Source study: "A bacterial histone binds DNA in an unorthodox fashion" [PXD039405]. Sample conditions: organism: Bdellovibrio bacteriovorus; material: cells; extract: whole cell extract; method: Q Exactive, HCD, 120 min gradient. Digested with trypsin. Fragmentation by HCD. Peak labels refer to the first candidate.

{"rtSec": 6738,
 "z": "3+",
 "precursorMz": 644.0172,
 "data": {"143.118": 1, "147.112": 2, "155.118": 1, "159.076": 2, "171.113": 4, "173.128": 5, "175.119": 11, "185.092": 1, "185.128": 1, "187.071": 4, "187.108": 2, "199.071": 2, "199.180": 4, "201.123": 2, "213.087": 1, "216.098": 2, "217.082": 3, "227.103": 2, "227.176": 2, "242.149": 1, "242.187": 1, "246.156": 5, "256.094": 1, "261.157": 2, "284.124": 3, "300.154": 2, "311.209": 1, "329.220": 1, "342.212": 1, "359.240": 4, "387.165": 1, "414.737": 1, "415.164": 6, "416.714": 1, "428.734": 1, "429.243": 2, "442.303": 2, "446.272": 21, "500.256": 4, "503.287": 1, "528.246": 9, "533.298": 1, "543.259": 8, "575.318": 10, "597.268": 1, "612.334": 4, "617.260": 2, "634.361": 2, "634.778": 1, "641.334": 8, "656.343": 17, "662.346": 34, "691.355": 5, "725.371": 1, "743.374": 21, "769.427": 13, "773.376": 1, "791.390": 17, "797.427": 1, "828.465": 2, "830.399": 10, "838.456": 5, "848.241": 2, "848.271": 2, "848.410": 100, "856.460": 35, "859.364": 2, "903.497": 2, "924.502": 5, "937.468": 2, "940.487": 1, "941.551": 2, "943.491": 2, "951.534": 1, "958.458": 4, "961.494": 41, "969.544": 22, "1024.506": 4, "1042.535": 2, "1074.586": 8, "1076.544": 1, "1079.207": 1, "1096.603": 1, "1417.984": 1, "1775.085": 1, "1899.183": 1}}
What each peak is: [(175.119, "y1 +R"), (246.156, "y2 +A"), (359.240, "y3 +L"), (446.272, "y4 +S"), (575.318, "y5 +E"), (662.346, "y6 +S"), (791.390, "y7 +E"), (848.410, "y8 +G"), (961.494, "y9 +L"), (1074.586, "y10 +I"), (201.123, "b2 +SL"), (329.220, "b3 +K"), (612.334, "b6 +PEG"), (743.374, "b7 +M"), (856.460, "b8 +L"), (428.734, "b8++"), (969.544, "b9 +I"), (342.212, "y3-NH3"), (429.243, "y4-NH3"), (773.376, "y7-H2O"), (830.399, "y8-H2O"), (943.491, "y9-H2O"), (311.209, "b3-H2O"), (725.371, "b7-H2O"), (838.456, "b8-H2O"), (951.534, "b9-H2O"), (173.128, "a2"), (828.465, "a8"), (941.551, "a9"), (143.118, "internal LG-CO"), (159.076, "internal EG-CO"), (171.113, "internal LG"), (185.128, "internal LA"), (187.071, "internal EG"), (199.071, "internal ES-H2O"), (199.180, "internal LI-CO"), (217.082, "internal ES"), (227.103, "internal PE"), (227.176, "internal LI"), (242.187, "internal LK"), (284.124, "internal PEG"), (300.154, "internal LGE"), (415.164, "internal PEGM"), (528.246, "internal PEGML"), (641.334, "internal PEGMLI")]
Shortlist:
* SLKPEGMLILGESESLAR - firm
Chemical formula: C83H144N22O28S
Precursor mass error: +2.9 ppm
Matched intensity: 80%
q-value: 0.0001
Precursor neutral mass: 1929.030 Da